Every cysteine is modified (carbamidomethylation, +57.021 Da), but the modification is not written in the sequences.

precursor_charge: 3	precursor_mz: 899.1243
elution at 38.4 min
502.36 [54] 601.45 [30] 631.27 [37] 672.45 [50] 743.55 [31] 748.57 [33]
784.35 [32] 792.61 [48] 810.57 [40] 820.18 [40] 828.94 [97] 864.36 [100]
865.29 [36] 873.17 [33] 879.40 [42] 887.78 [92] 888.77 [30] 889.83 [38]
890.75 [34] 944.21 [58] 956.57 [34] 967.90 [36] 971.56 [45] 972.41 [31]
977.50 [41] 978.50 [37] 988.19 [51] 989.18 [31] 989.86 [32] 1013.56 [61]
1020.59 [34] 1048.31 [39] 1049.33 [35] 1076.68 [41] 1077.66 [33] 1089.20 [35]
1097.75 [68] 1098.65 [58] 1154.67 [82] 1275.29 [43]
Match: QNDIANTTLSSCLNSGYLAAVLLEK
ID confidence: highly likely
Other candidates: -
Modifications: only the fixed ones
Mass error: -0.9 ppm
Explained intensity: 28%
Observed mass: 2694.351 Da
Stretches of unproven order: Q1-N6, T7-L9, S10-S15, G16-L18, L22-E24
Peak assignments:
ion	m/z
y4	502.36
y5	601.45
y6	672.45
y7	743.55
y10	1076.68
y19++	1020.59
b9	971.56
b15++	810.57
b20++	1048.31
b21++	1097.75
b24++	1275.29
b9 M+1	972.41

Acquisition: The sample analysed here came from Eubacterium limosum. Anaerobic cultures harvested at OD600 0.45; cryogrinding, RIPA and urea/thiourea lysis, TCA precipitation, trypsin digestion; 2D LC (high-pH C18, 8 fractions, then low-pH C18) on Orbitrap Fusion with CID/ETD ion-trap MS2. Digestion enzyme: trypsin. Acquired on Orbitrap Fusion. Fragment m/z values are accurate only to about 0.5.